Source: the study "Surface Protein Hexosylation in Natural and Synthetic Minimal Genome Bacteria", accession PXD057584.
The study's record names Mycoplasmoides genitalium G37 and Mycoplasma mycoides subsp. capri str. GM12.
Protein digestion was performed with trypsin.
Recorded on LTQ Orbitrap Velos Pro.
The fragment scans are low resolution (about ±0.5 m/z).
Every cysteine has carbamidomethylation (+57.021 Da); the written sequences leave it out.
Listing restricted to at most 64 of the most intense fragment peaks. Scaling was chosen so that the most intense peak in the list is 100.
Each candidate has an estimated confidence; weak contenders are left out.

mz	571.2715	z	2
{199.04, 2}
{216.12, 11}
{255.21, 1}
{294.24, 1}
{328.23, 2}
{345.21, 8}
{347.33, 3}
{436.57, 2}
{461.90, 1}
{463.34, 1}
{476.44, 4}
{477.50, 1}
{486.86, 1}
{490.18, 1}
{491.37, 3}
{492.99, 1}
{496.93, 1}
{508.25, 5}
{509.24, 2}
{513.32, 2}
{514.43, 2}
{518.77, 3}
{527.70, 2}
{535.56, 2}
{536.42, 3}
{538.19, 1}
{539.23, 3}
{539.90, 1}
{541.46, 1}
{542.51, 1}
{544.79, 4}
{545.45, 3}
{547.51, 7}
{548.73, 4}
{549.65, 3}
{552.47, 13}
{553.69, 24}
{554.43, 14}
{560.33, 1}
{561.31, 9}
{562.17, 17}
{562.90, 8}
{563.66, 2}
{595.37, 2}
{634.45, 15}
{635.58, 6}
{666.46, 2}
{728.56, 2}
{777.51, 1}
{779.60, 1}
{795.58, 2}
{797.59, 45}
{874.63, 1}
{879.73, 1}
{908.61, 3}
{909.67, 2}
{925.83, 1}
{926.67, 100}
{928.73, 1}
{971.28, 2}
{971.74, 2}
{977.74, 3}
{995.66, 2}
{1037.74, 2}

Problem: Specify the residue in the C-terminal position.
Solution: K, that is, lysine.

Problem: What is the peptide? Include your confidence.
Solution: SQEYSAESIK (prob. 0.99)

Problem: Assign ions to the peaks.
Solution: b2 = 216.12, b3-NH3 = 328.23, b3 = 345.21, y3 = 347.33, y4 = 476.44, y4 isotope = 477.50, b4-NH3 = 491.37, b4 = 508.25, b4 isotope = 509.24, y5 = 547.51, precursor-H2O++ = 562.17, b5 = 595.37, y6 = 634.45, y6 isotope = 635.58, b6 = 666.46, b7 = 795.58, y7 = 797.59, y8-H2O = 908.61, y8-H2O isotope = 909.67, y8 = 926.67, b9 = 995.66

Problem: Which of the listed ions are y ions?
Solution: y3, y4, y5, y6, y7 and y8.

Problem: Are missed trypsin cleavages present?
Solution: Zero missed sites.